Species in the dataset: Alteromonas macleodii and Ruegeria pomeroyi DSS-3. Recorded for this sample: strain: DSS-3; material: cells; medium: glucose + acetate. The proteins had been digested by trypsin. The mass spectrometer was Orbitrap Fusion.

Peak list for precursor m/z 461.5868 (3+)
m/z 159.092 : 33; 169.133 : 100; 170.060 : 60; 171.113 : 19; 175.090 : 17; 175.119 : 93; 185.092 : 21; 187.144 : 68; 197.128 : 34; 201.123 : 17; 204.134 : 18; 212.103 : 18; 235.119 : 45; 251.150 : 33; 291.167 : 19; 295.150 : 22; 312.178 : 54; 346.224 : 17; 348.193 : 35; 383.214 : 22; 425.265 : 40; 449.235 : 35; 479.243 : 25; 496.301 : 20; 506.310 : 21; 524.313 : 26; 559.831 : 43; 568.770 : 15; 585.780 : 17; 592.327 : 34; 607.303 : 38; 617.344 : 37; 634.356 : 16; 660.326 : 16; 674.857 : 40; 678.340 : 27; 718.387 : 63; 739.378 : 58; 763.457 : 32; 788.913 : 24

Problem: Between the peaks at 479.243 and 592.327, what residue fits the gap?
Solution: That is a gap of 113.084, so it matches leucine or isoleucine (L/I) (residue mass 113.084).

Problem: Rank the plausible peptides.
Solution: MPHLLIAGTTGSGK (near certain, 99%)

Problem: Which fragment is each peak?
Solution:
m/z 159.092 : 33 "unknown"; 169.133 : 100 "unknown"; 170.060 : 60 "unknown"; 171.113 : 19 "unknown"; 175.090 : 17 "unknown"; 175.119 : 93 "unknown"; 185.092 : 21 "unknown"; 187.144 : 68 "unknown"; 197.128 : 34 "unknown"; 201.123 : 17 "unknown"; 204.134 : 18 "y2"; 212.103 : 18 "unknown"; 235.119 : 45 "unknown"; 251.150 : 33 "unknown"; 291.167 : 19 "y3"; 295.150 : 22 "y7-H2O^2"; 312.178 : 54 "unknown"; 346.224 : 17 "unknown"; 348.193 : 35 "unknown"; 383.214 : 22 "unknown"; 425.265 : 40 "unknown"; 449.235 : 35 "y5"; 479.243 : 25 "b4"; 496.301 : 20 "unknown"; 506.310 : 21 "unknown"; 524.313 : 26 "unknown"; 559.831 : 43 "unknown"; 568.770 : 15 "unknown"; 585.780 : 17 "unknown"; 592.327 : 34 "b5"; 607.303 : 38 "y7"; 617.344 : 37 "unknown"; 634.356 : 16 "unknown"; 660.326 : 16 "y8-H2O"; 674.857 : 40 "unknown"; 678.340 : 27 "y8"; 718.387 : 63 "unknown"; 739.378 : 58 "unknown"; 763.457 : 32 "unknown"; 788.913 : 24 "unknown"

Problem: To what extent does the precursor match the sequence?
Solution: Theoretical m/z 461.5869; mass error -0.1 ppm.

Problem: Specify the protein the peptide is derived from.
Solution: DNA translocase FtsK (SPO3416, Q5LMZ6, Ruegeria pomeroyi), residues 641 to 654.

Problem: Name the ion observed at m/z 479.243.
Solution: That's b4 at m/z 479.243, in other words the first 4 residues (MPHL), charge 1+.

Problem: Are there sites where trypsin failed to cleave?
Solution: None.